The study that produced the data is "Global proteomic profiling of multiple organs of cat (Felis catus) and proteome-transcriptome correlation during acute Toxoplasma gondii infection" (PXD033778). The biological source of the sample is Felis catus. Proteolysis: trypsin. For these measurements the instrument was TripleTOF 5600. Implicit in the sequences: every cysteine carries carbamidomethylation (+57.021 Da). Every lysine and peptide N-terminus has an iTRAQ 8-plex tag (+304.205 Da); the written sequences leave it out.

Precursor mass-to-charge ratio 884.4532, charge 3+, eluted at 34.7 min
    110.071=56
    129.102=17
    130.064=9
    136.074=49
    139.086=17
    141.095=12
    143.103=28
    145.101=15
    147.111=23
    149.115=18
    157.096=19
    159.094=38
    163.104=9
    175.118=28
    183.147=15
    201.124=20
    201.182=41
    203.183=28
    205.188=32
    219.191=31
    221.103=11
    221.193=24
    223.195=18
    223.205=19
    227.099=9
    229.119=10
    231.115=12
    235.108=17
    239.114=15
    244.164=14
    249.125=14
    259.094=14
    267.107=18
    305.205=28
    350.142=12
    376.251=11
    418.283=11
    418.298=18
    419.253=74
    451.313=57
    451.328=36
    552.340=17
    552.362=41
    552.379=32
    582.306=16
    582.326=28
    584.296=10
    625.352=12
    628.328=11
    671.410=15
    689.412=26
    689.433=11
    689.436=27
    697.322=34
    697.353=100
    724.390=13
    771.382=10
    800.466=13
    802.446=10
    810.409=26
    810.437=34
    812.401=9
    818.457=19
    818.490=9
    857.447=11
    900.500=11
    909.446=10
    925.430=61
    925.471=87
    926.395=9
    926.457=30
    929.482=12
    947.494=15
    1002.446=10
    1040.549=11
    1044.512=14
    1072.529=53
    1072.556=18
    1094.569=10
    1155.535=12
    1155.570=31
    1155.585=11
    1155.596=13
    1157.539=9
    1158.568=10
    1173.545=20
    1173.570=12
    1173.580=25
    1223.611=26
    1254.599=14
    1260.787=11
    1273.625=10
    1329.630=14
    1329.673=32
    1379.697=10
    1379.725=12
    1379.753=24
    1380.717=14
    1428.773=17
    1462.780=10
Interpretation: NYDLDFTVGVEFEEHTK (very high, 99%)
Molecular formula: C106[13C]14H179N27[15N]2O38; Monoisotopic mass: 2650.3376 Da; Precursor error: +0.1 ppm; Explained intensity: 36%; From protein: Cytosolic fatty-acid binding proteins domain-containing protein (RBP2, A0ABI7XS30); Protein's organism: Felis catus; Precursor neutral mass: 2650.338 Da
Marked peaks: 110.071 is H immonium | 136.074 is Y immonium | 419.253 is b1 | 451.313 is y1 | 552.362 is y2 | 582.326 is b2 | 671.410 is y3-H2O | 689.433 is y3 | 697.353 is b3 | 800.466 is y4-H2O | 810.437 is b4 | 818.457 is y4 | 925.471 is b5 | 929.482 is y5-H2O | 947.494 is y5 | 1072.529 is b6 | 1094.569 is y6 | 1155.570 is b7-H2O | 1173.570 is b7 | 1223.611 is y7 | 1329.673 is b9 | 1379.697 is y9